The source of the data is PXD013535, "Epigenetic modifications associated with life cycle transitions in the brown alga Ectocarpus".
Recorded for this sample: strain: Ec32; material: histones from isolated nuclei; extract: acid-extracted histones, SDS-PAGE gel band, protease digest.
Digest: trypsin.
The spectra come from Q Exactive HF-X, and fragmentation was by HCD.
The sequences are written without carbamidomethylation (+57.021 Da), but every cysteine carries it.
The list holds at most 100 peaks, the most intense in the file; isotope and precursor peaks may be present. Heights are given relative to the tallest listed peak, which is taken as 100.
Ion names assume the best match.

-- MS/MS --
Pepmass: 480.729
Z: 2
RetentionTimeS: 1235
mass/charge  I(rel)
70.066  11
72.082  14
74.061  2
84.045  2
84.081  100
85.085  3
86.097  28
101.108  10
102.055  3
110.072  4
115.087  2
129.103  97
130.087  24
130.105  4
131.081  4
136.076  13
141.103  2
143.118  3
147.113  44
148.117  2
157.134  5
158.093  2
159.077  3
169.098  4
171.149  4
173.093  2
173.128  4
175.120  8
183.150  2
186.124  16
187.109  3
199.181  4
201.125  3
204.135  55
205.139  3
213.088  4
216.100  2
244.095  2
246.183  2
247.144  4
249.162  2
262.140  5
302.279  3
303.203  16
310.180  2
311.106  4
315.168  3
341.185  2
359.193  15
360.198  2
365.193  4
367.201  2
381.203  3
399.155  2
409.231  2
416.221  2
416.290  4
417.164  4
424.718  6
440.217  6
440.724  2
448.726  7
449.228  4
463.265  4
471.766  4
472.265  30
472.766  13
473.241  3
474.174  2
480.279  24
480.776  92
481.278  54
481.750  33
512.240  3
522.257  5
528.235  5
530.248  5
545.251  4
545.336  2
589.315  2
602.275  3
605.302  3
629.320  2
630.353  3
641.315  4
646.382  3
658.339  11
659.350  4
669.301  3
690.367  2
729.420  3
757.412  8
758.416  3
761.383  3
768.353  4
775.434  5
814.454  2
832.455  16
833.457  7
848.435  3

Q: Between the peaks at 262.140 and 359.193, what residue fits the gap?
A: Gap 97.053: proline (P), residue mass 97.053.

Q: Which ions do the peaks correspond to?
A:
- y1, 147.113
- y2, 262.140
- y3, 359.193
- y4, 522.257
- y5, 669.301
- b4, 602.275
- y1-H2O, 129.103
- y1-NH3, 130.087
- y3-H2O, 341.185
- y6-CH4SO, 768.353
- a1, 101.108
- imm. P, 70.066
- imm. K-NH3, 84.081
- imm. Y, 136.076
- imm. K-NH3 isotope, 85.085
- y1-H2O isotope, 130.105
- y1 isotope, 148.117
- y3 isotope, 360.198

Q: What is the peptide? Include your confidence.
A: KYM[Oxidation]YPDK (0.99)
Another precursor seems to contribute: KGETEIVGK/2 at m/z 480.77, with b2 186.124, y2 204.135, y3 303.203, b3 315.168, y4 416.290, y6 646.382, b6 658.339, b7 757.412